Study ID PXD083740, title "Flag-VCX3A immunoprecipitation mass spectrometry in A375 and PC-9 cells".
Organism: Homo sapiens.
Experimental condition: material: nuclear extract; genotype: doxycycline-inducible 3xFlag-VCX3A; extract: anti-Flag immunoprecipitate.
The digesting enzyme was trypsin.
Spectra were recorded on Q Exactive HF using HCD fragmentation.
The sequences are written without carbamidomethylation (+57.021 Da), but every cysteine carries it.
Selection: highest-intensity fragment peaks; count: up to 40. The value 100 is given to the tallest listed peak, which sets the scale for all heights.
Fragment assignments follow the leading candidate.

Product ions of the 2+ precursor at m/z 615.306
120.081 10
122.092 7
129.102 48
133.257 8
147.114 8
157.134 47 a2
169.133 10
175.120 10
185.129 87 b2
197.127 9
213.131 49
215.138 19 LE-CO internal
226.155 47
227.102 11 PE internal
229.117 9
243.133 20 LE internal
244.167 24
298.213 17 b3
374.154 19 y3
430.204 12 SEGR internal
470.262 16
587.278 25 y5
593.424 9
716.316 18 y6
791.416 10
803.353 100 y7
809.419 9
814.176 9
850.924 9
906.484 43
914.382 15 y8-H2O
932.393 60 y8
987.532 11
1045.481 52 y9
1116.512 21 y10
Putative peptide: IALESEGRPEE (confidence 99%)
Calculated monoisotopic mass: 1228.5935 Da
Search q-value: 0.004
Taxon: Homo sapiens
Observed mass: 1228.597 Da
Peptide ends: one end was not made by the enzyme